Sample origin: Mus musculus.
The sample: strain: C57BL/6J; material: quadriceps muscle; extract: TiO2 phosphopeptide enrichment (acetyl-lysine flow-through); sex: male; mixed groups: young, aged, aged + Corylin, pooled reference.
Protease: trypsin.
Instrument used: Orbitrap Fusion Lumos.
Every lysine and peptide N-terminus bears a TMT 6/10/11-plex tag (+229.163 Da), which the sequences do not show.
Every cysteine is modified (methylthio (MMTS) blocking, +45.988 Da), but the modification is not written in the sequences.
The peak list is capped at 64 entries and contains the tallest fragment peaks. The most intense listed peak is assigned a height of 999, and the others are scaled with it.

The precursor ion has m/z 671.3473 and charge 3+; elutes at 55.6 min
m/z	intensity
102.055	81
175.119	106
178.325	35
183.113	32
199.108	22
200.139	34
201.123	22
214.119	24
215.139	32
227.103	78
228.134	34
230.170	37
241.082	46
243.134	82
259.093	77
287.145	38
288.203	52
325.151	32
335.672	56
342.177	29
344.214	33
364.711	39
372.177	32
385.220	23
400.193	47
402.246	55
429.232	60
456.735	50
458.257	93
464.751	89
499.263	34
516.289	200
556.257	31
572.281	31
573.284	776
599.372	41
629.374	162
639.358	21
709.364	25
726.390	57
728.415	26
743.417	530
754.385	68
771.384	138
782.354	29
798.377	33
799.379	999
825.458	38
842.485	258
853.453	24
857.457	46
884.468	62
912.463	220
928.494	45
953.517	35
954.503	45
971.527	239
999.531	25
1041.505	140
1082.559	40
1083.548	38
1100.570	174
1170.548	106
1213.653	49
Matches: {"NNDPELEEVNLNNIR": "99%"}
Modifications: only the fixed ones
Molecular formula: C81[13C]4H139N24[15N]O31
Precursor error: +1.4 ppm
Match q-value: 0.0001
Protein match: Tropomodulin-1 (Tmod1, P49813)
Neutral mass: 2011.020 Da
Stretches of unproven order: P4-E5
Peak assignments:
ion	m/z
imm. E	102.055
y1+	175.119
internal PE-CO	199.108
internal NL-CO	200.139
internal VN	214.119
internal EL-CO	215.139
internal PE	227.103
internal NL	228.134
whole tag	230.170
internal EE-H2O	241.082
internal EL	243.134
internal EE	259.093
y2+	288.203
internal NLN	342.177
b1+	344.214
internal ELE	372.177
y3-NH3+	385.220
y3+	402.246
b2+	458.257
y4-NH3+	499.263
y4+	516.289
b3-NH3+	556.257
b3+	573.284
y5+	629.374
y6-NH3+	726.390
y6+	743.417
a5+	771.384
b5-NH3+	782.354
b5+	799.379
y7-NH3+	825.458
y7+	842.485
a6+	884.468
b6+	912.463
y8-H2O+	953.517
y8-NH3+	954.503
y8+	971.527
b7+	1041.505
y9-H2O+	1082.559
y9-NH3+	1083.548
y9+	1100.570
b8+	1170.548
y10+	1213.653